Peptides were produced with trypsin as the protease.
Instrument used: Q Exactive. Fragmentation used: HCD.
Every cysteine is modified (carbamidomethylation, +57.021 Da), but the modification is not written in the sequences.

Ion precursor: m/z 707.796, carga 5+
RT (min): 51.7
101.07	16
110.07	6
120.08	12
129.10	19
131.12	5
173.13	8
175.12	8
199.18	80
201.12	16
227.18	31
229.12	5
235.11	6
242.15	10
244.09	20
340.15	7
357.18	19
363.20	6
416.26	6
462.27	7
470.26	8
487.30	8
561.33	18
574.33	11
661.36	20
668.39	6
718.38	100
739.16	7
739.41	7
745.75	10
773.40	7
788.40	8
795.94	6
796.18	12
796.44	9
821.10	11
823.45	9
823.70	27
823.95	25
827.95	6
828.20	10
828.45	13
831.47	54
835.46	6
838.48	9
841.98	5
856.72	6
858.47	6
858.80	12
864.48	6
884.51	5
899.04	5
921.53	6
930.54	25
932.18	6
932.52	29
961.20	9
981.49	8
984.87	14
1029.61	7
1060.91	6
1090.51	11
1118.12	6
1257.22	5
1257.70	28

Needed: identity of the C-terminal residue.
Arginine [R].

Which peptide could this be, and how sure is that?
ILQDIASGSHPFSQVLKEAKKPMVVLGSSALQR (0.99)

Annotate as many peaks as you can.
101.07: imm(Q) | 110.07: imm(H) | 120.08: imm(F) | 175.12: y1+ | 199.18: a2+ | 201.12: int(DI-CO) | 227.18: b2+ | 229.12: int(DI) | 235.11: int(FS) | 242.15: int(LQ) | 244.09: int(QD) | 357.18: int(LQD) | 416.26: y3+ | 470.26: b4+ | 487.30: y4+ | 574.33: y5+ | 661.36: y6+ | 718.38: y7+ | 831.47: y8+ | 838.48: y23+++ | 921.53: y17++ | 930.54: y9+ | 932.18: y26+++ | 961.20: y27+++ | 984.87: y28+++ | 1029.61: y10+ | 1060.91: y30+++ | 1257.22: y23++ | 1257.70: y12+

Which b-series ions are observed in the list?
b2 and b4.